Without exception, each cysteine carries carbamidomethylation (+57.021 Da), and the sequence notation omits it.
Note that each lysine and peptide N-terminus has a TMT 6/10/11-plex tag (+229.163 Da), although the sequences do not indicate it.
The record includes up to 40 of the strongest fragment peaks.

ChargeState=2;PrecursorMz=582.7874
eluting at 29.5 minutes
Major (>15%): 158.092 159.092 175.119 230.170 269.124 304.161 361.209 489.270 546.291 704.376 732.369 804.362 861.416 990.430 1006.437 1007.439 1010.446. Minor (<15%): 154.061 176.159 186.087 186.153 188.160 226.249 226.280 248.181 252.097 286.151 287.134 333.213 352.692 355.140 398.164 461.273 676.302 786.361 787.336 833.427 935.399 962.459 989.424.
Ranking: {"MQGWEER": "confident, 99%"}
Molecular formula: C47[13C]4H78N13[15N]O15S
Calculated monoisotopic mass: 1163.5596 Da
Mass error: +0.5 ppm
Matched intensity: 65%
Order not shown by the fragments: none
Peak annotations: y1-NH3 = 158.092 | W immonium = 159.092 | y1 = 175.119 | internal QG = 186.087 | whole tag = 230.170 | y2-H2O = 286.151 | y2-NH3 = 287.134 | y2 = 304.161 | a1 = 333.213 | b1 = 361.209 | a2 = 461.273 | b2 = 489.270 | b3 = 546.291 | y5 = 676.302 | a4 = 704.376 | b4 = 732.369 | y6-H2O = 786.361 | y6-NH3 = 787.336 | y6 = 804.362 | b5 = 861.416

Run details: This one is from Homo sapiens. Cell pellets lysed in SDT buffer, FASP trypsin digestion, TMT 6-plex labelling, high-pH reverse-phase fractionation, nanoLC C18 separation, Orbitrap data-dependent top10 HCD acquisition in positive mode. Conditions of this sample: strain: SaOS-2; material: osteosarcoma cells; tmt mix: MST4 overexpression and empty vector control, three replicates each. Proteins were subjected to digestion with trypsin. Spectra were acquired by HCD fragmentation; the instrument was Orbitrap Fusion.